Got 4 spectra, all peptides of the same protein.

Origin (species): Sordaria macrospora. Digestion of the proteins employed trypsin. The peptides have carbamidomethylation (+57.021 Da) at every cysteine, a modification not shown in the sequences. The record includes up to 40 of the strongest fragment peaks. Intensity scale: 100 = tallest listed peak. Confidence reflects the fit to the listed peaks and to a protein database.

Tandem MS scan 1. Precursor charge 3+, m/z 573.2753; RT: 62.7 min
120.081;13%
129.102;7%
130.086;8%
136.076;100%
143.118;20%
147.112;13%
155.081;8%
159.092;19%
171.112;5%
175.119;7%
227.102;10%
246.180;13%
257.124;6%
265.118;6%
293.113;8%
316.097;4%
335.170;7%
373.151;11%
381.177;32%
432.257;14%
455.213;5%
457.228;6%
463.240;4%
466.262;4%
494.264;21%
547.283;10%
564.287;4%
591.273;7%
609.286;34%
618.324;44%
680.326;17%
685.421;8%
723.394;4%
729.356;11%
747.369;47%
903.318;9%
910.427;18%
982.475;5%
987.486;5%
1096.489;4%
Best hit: GAPGPEIDAYEADWVK
Reliability: secure, 99%
Fragment matches: y_1-H2O at 129.102, y_1-NH3 at 130.086, immonium Y at 136.076, y_1 at 147.112, internal PG at 155.081, immonium W at 159.092, internal PE at 227.102, y_2 at 246.180, internal YE-CO at 265.118, internal YE at 293.113, internal ADW at 373.151, internal PGPE at 381.177, y_3 at 432.257, internal PEID at 455.213, y_4 at 547.283, internal PGPEID at 609.286, y_5 at 618.324, y_6-H2O at 729.356, y_6 at 747.369, y_7 at 910.427, y_9 at 1096.489

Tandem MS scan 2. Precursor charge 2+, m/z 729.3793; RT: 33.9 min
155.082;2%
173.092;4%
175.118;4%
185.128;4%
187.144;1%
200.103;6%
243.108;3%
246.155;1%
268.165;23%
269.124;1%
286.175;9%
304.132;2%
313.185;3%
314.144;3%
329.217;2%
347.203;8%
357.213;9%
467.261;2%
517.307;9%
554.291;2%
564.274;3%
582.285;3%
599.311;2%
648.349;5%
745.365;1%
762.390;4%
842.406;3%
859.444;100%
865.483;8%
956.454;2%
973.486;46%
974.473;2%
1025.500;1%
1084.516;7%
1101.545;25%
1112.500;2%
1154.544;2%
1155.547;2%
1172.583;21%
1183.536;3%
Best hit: ATIAQNPNMGITAR
Reliability: secure, 99%
Fragment matches: b_2-H2O at 155.082, b_2 at 173.092, y_1 at 175.118, internal IA at 185.128, internal AQ at 200.103, internal QN at 243.108, y_2 at 246.155, b_3-H2O at 268.165, b_3 at 286.175, internal IAQ at 313.185, internal AQN at 314.144, a_4 at 329.217, y_3 at 347.203, b_4 at 357.213, b_5-H2O at 467.261, y_5 at 517.307, b_6-NH3 at 582.285, b_6 at 599.311, y_6 at 648.349, y_7-NH3 at 745.365, y_7 at 762.390, y_8 at 859.444, y_9-NH3 at 956.454, y_9 at 973.486, y_10-NH3 at 1084.516, y_10 at 1101.545, y_11-NH3 at 1155.547, y_11 at 1172.583

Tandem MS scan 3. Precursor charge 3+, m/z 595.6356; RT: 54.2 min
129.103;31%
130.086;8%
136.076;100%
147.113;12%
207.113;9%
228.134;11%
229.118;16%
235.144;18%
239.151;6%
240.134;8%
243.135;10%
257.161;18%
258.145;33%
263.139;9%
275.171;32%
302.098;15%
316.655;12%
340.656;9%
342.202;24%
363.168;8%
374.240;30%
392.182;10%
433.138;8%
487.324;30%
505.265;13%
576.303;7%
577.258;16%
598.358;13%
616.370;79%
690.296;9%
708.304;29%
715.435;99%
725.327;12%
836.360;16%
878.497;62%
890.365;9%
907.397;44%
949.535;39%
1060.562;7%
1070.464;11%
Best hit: FKDEGMQAYVELVQK
Reliability: secure, 99%
Fragment matches: y_1-H2O at 129.103, y_1-NH3 at 130.086, immonium Y at 136.076, y_1 at 147.113, internal VQ at 228.134, internal VE at 229.118, internal YV-CO at 235.144, internal EL at 243.135, y_2-H2O at 257.161, y_2-NH3 at 258.145, internal YV at 263.139, y_2 at 275.171, internal DEG at 302.098, internal VEL at 342.202, internal QAY at 363.168, y_3 at 374.240, internal YVE at 392.182, internal DEGM at 433.138, y_4 at 487.324, internal YVEL at 505.265, b_5 at 577.258, y_5-H2O at 598.358, y_5 at 616.370, b_6-H2O at 690.296, b_6 at 708.304, y_6 at 715.435, b_7 at 836.360, y_7 at 878.497, b_8-NH3 at 890.365, b_8 at 907.397, y_8 at 949.535, y_9-NH3 at 1060.562, b_9 at 1070.464

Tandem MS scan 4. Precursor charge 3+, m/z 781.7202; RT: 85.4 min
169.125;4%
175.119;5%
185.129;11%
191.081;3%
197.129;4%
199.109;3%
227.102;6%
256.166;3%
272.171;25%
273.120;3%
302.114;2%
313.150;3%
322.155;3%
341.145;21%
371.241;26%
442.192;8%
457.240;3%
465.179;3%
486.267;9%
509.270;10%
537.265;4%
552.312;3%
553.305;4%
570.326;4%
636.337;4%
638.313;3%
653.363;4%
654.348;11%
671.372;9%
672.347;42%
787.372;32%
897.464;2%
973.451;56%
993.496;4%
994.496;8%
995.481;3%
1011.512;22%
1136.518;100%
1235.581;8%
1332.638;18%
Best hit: ALANSITPENPVYWDWDVPR
Reliability: secure, 99%
Fragment matches: y_1 at 175.119, b_2 at 185.129, internal PV at 197.129, internal TP at 199.109, internal PE at 227.102, b_3 at 256.166, y_2 at 272.171, internal ANS at 273.120, internal WD at 302.114, internal PEN at 341.145, y_3 at 371.241, internal TPEN at 442.192, b_5 at 457.240, internal YWD at 465.179, y_4 at 486.267, internal PENPV at 537.265, b_6-H2O at 552.312, b_6 at 570.326, b_7-H2O at 653.363, b_7-NH3 at 654.348, b_7 at 671.372, y_5 at 672.347, y_6 at 787.372, b_9 at 897.464, y_7 at 973.451, b_10-H2O at 993.496, b_10 at 1011.512, y_8 at 1136.518, y_9 at 1235.581, y_10 at 1332.638

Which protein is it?
Isocitrate lyase (SMACR_05989, A0A8S8ZY88).

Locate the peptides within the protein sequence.
GAPGPEIDAYEADWVK (232-247), ATIAQNPNMGITAR (277-290), ALANSITPENPVYWDWDVPR (292-311), FKDEGMQAYVELVQK (424-438).

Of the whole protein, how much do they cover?
13% coverage, from 65 of 486 residues.